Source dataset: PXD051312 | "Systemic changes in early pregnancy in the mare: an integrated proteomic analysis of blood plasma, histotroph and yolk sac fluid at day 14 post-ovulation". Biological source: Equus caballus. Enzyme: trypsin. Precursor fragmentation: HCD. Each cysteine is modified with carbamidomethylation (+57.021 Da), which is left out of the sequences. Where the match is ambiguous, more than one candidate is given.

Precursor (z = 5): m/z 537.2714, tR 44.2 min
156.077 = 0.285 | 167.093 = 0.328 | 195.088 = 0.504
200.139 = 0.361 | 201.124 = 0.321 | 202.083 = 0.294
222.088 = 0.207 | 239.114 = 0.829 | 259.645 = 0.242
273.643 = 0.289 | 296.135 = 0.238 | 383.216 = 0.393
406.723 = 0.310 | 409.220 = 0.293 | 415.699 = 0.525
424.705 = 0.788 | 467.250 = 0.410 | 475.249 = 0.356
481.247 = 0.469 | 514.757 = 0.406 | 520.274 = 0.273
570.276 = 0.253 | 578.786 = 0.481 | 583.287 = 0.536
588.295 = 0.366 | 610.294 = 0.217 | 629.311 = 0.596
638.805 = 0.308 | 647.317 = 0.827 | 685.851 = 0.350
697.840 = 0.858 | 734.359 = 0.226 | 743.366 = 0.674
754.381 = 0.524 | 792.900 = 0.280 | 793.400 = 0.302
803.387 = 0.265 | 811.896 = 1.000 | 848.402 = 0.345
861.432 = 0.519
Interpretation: THGIHTSNIVDLTQTDRCLHARH
Confidence: almost certain, 99%
Close rivals: none
Molecular formula: C111H180N40O36S; Matched intensity: 67%; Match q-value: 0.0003; Taxon: Equus caballus; Neutral mass: 2681.321 Da; Stretches of unproven order: T1-H2, T6-S7, T13-Q14, T15-D16, R17-L19, A21-R22
Peak assignments:
ion	m/z
y1	156.077
HG-CO internal	167.093
HG internal	195.088
SN internal	202.083
b2	239.114
b5²⁺	273.643
b3	296.135
y3	383.216
b4	409.220
b8-H2O²⁺	415.699
b8²⁺	424.705
y7²⁺	475.249
b9²⁺	481.247
y4	520.274
y9²⁺	583.287
b11²⁺	588.295
b6-H2O	629.311
y10-NH3²⁺	638.805
y11²⁺	697.840
b7	734.359
y12²⁺	754.381
y13-NH3²⁺	803.387
y13²⁺	811.896
b8	848.402
y14²⁺	861.432